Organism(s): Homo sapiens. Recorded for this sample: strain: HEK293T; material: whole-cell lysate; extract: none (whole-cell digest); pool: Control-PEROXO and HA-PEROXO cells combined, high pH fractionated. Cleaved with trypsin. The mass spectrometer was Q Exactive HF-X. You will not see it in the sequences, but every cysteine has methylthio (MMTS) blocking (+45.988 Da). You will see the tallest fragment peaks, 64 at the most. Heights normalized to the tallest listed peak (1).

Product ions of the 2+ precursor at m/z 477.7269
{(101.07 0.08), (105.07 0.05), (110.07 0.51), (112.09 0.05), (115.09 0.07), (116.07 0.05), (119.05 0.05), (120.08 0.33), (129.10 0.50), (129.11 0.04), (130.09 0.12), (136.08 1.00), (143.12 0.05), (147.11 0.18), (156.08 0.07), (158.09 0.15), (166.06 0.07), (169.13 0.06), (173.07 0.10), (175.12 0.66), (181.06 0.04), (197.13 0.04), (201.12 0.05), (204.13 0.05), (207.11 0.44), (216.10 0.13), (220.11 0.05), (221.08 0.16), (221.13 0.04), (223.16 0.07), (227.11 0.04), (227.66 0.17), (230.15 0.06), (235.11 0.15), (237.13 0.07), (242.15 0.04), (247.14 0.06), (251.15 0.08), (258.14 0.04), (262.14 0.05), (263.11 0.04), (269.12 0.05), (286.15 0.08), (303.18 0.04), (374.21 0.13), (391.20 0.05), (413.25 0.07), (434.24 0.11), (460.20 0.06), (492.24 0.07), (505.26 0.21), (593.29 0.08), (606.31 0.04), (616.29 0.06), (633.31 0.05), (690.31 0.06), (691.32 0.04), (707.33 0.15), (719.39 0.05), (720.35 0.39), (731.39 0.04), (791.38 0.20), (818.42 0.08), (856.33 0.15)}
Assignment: YASQMAQR
Certainty: near certain, 99%
Chemical formula: C39H63N13O13S
Precursor mass error: +0.4 ppm
Intensity explained: 46%
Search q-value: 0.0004
Protein: Insulin-like growth factor 2 mRNA-binding protein 1 (IGF2BP1, Q9NZI8)
Location: 544-551
Specificity: one end was not made by the enzyme
Assignments:
y1 +R 175.12
y2 +Q 303.18
y3 +A 374.21
y4 +M 505.26
y5 +Q 633.31
y6 +S 720.35
y7 +A 791.38
b2 +YA 235.11
y1-NH3 158.09
y2-NH3 286.15
y5-NH3 616.29
a2 207.11
int(SQ) 216.10
imm. Q 101.07
imm. R-NH3 112.09
imm. R 129.11
imm. Y 136.08